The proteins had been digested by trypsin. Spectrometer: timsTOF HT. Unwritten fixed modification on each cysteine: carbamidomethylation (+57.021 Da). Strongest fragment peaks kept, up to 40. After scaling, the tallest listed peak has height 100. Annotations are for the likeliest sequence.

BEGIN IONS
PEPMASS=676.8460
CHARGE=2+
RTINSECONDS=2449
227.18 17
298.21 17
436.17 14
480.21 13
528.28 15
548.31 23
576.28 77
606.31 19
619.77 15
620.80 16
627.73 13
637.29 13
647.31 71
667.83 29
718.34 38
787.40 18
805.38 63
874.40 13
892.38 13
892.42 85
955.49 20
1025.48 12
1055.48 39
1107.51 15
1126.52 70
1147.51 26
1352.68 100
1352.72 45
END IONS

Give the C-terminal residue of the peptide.
R = arginine.

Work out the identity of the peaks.
576.28 is y6; 647.31 is y7; 718.34 is y8; 805.38 is y9; 892.42 is y10; 1055.48 is y11; 1126.52 is y12; 227.18 is b2; 298.21 is b3; 548.31 is b5; 874.40 is y10-H2O; 667.83 is precursor-H2O(2+); 1352.68 is precursor

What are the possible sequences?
{"LIAYSSAAGGASER": "99%"}